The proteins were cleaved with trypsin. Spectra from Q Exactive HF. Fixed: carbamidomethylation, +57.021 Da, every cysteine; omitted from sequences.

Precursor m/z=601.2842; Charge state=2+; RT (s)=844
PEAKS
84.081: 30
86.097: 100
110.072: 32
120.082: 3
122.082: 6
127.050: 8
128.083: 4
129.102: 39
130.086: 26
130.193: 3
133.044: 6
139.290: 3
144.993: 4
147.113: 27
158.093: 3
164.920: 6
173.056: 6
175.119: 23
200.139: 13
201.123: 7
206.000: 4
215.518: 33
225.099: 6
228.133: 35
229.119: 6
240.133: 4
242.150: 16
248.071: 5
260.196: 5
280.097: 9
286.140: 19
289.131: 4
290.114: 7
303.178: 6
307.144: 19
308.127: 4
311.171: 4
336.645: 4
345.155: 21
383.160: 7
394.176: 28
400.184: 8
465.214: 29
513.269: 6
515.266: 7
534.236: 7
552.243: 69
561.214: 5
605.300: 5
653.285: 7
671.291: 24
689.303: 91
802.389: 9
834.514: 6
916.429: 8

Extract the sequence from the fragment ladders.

The neutral mass of the precursor (m/z 601.2842, 2+) is 1200.554 Da.

y ladder as read from the C-terminus, with water plus a proton (19.018) as the base:
y1 147.113: +128.095 = K
y2 307.144: +160.031 = C(+57.02)
y3 394.176: +87.032 = S
y4 465.214: +71.038 = A
y5 552.243: +87.029 = S
y6 689.303: +137.060 = H
y7 802.389: +113.086 = L/I
y8 916.429: +114.040 = N
From the end of the y ladder to the whole peptide (MH+): 285.13 = maybe E + R, or V + W; order not shown

b ions in order from the N-terminus, measured from a proton (1.007):
b2 173.056: +172.049 = maybe D + G; order not shown
b3 286.140: +113.084 = L/I
b4 400.184: +114.044 = N
b5 513.269: +113.085 = L/I

Reading, N- to C-terminus: [172.049]LNLHSASCK (unresolved stretches are given as masses). L is written for L/I.

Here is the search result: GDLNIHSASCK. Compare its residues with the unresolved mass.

- GD: calculated 172.048, observed 172.049
Total: 1200.556 Da calculated, 1200.554 Da from the precursor.

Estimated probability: 99%
Peak assignments: 84.081 -> imm K-NH3, 86.097 -> imm L/I, 110.072 -> imm H, 129.102 -> y1-H2O, 130.086 -> y1-NH3, 133.044 -> imm C(cam), 147.113 -> y1, 173.056 -> b2, 200.139 -> LN-CO internal, 201.123 -> DL-CO internal, 225.099 -> HS internal, 228.133 -> LN internal, 229.119 -> DL internal, 248.071 -> SC internal, 286.140 -> b3, 289.131 -> y2-H2O, 290.114 -> y2-NH3, 307.144 -> y2, 336.645 -> y6-NH3^2, 345.155 -> y6^2, 383.160 -> b4-NH3, 394.176 -> y3, 400.184 -> b4, 465.214 -> y4, 513.269 -> b5, 515.266 -> y9^2, 534.236 -> y5-H2O, 552.243 -> y5, 671.291 -> y6-H2O, 689.303 -> y6, 802.389 -> y7, 916.429 -> y8